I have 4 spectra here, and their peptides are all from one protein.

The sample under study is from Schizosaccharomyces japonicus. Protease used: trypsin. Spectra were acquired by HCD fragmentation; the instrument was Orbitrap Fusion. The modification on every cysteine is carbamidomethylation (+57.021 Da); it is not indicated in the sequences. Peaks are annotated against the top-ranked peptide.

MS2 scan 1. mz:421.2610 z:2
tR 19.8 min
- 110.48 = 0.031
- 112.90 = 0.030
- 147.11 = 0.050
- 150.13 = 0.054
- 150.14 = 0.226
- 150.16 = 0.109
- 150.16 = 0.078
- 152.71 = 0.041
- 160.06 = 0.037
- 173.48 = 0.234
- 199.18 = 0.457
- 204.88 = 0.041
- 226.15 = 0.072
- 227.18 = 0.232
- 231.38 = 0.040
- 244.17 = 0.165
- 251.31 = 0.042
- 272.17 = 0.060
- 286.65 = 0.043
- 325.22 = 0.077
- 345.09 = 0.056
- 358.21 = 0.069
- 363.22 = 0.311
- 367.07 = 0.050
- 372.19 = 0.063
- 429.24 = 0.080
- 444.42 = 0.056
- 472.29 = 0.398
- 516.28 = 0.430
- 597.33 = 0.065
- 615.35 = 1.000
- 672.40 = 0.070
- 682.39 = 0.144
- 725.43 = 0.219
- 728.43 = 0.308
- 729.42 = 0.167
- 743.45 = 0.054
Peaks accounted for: 615.35 -> y6 | 199.18 -> a2 | 516.28 -> y5 | 728.43 -> y7 | 227.18 -> b2 | 244.17 -> y2 | 429.24 -> y4 | 226.15 -> y2-H2O | 358.21 -> y3 | 597.33 -> y6-H2O | 372.19 -> int. VSAN | 147.11 -> y1
ID: ILVSANPK (confident, 99%)

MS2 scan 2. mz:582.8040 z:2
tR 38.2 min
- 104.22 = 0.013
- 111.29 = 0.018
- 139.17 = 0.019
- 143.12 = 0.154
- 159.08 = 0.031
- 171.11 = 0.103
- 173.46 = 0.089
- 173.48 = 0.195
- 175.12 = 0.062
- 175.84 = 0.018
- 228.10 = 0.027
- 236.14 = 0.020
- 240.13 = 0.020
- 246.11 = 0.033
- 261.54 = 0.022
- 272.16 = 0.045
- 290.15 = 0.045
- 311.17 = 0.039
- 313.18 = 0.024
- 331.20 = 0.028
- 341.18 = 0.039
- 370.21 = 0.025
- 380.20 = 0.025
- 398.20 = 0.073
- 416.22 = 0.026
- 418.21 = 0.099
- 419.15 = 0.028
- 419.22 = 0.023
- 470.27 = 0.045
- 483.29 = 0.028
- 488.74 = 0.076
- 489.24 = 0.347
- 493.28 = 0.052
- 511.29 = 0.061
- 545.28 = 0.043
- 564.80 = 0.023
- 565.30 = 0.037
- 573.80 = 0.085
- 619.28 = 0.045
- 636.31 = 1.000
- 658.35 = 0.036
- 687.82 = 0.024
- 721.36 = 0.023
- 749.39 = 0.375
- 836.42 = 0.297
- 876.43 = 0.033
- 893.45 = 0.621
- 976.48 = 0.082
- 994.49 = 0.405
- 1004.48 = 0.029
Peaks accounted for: 636.31 -> y5 | 893.45 -> y8 | 994.49 -> y9 | 749.39 -> y6 | 489.24 -> y4 | 836.42 -> y7 | 143.12 -> a2 | 171.11 -> b2 | 418.21 -> y3 | 573.80 -> prec-H2O++ | 976.48 -> y9-H2O | 488.74 -> y9-H2O++ | 398.20 -> b5-H2O | 175.12 -> y1 | 511.29 -> b6-H2O | 272.16 -> b3 | 619.28 -> y5-NH3 | 290.15 -> y2 | 311.17 -> b4-H2O | 246.11 -> int. TGS | 159.08 -> int. TG | 228.10 -> int. TGS-H2O | 416.22 -> b5
ID: GLTGSIFAQDR (confident, 99%)

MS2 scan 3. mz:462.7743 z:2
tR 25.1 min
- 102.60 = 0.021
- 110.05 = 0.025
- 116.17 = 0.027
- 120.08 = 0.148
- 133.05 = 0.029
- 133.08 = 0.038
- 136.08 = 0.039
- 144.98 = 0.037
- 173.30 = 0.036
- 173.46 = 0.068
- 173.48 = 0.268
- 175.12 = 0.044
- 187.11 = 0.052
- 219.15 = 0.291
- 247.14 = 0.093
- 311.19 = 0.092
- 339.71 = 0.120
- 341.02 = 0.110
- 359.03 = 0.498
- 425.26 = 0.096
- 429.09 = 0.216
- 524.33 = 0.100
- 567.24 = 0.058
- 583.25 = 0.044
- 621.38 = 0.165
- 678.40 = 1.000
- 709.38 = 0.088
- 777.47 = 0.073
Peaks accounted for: 678.40 -> y6 | 219.15 -> a2 | 621.38 -> y5 | 120.08 -> imm F | 339.71 -> y6++ | 524.33 -> y4 | 425.26 -> y3 | 247.14 -> b2 | 311.19 -> y5++ | 777.47 -> y7 | 175.12 -> y1
ID: FVGPVIHR (confident, 99%)

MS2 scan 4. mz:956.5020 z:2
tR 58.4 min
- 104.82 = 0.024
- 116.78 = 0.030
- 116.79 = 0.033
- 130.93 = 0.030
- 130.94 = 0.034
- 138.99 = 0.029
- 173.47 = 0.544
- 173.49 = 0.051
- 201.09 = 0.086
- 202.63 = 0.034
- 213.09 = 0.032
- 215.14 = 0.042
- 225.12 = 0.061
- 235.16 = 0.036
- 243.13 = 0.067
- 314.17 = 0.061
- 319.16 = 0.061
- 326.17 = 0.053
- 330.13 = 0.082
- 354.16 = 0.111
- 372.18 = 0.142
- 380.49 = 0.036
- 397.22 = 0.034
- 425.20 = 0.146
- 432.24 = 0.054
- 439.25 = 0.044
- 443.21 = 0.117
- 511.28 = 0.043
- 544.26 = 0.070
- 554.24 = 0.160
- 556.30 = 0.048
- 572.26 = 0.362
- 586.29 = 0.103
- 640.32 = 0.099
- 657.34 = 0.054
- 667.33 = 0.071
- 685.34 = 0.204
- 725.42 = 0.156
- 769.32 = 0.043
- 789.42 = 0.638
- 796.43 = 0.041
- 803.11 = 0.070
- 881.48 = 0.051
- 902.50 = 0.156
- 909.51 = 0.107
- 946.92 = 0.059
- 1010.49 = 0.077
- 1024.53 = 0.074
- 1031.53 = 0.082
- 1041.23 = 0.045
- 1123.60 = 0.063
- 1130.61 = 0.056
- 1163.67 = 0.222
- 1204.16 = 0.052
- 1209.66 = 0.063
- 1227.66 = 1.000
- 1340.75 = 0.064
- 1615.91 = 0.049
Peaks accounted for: 1227.66 -> y11 | 789.42 -> y7 | 572.26 -> b5 | 1163.67 -> y11-CH4SO | 685.34 -> b6 | 554.24 -> b5-H2O | 725.42 -> y7-CH4SO | 902.50 -> y8 | 425.20 -> b4-H2O | 372.18 -> b3 | 443.21 -> b4 | 354.16 -> b3-H2O | 586.29 -> int. PLM[+15.9949]IN[+0.9840] | 201.09 -> int. EA | 1031.53 -> y9 | 330.13 -> int. EAE | 1010.49 -> b9 | 667.33 -> b6-H2O | 544.26 -> a5 | 243.13 -> b2 | 1340.75 -> y12 | 1209.66 -> y11-H2O | 1123.60 -> b10 | 314.17 -> int. LEA | 319.16 -> y3 | 225.12 -> b2-H2O | 1130.61 -> y10 | 657.34 -> a6 | 432.24 -> y4 | 326.17 -> int. PVE | 439.25 -> int. ELPV | 215.14 -> a2
ID: ELEAELPVEIPLM[+15.9949]IN[+0.9840]GK (probable, 95%)

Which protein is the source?
Multifunctional fusion protein (put2, B6K1X2).

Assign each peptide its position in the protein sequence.
ELEAELPVEIPLMINGK (36-52), FVGPVIHR (372-379), ILVSANPK (418-425), GLTGSIFAQDR (462-472).

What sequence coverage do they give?
Sequence coverage: 44/549 residues, 8%.